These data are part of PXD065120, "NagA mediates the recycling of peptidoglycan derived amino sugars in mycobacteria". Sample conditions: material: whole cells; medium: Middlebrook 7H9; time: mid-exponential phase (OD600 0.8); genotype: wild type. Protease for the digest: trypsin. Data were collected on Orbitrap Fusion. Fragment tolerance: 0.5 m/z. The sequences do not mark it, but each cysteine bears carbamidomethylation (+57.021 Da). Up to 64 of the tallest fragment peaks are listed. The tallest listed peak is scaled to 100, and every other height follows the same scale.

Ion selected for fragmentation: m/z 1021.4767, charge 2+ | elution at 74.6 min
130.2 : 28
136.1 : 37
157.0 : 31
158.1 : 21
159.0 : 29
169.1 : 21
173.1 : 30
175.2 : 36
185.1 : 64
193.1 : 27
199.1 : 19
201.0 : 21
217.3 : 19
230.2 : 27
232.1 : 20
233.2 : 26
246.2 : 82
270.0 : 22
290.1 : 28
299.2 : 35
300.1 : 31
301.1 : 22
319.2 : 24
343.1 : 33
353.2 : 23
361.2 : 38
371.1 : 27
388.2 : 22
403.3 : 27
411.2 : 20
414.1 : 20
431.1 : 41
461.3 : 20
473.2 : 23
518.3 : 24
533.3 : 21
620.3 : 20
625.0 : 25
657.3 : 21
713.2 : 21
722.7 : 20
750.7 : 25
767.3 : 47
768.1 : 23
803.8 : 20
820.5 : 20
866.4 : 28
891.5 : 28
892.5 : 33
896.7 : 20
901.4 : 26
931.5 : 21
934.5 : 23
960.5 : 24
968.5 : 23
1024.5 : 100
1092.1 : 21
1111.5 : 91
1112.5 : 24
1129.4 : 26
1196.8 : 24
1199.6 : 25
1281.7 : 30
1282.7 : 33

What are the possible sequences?
IANDSPYGLSGTVFSGDDAR
ID confidence: high, 99%

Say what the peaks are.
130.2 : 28 unknown
136.1 : 37 imm. Y
157.0 : 31 a2 or y1-18
158.1 : 21 unknown
159.0 : 29 unknown
169.1 : 21 unknown
173.1 : 30 unknown
175.2 : 36 y1
185.1 : 64 b2
193.1 : 27 unknown
199.1 : 19 unknown
201.0 : 21 unknown
217.3 : 19 unknown
230.2 : 27 unknown
232.1 : 20 unknown
233.2 : 26 unknown
246.2 : 82 y2
270.0 : 22 unknown
290.1 : 28 unknown
299.2 : 35 b3
300.1 : 31 unknown
301.1 : 22 unknown
319.2 : 24 unknown
343.1 : 33 unknown
353.2 : 23 unknown
361.2 : 38 y3
371.1 : 27 unknown
388.2 : 22 unknown
403.3 : 27 unknown
411.2 : 20 unknown
414.1 : 20 b4
431.1 : 41 unknown
461.3 : 20 unknown
473.2 : 23 a5
518.3 : 24 unknown
533.3 : 21 y5
620.3 : 20 y6
625.0 : 25 unknown
657.3 : 21 unknown
713.2 : 21 unknown
722.7 : 20 unknown
750.7 : 25 unknown
767.3 : 47 y7
768.1 : 23 unknown
803.8 : 20 unknown
820.5 : 20 unknown
866.4 : 28 y8
891.5 : 28 unknown
892.5 : 33 unknown
896.7 : 20 unknown
901.4 : 26 unknown
931.5 : 21 b9
934.5 : 23 unknown
960.5 : 24 unknown
968.5 : 23 unknown
1024.5 : 100 y10
1092.1 : 21 unknown
1111.5 : 91 y11
1112.5 : 24 y11 isotope
1129.4 : 26 unknown
1196.8 : 24 unknown
1199.6 : 25 unknown
1281.7 : 30 y13
1282.7 : 33 unknown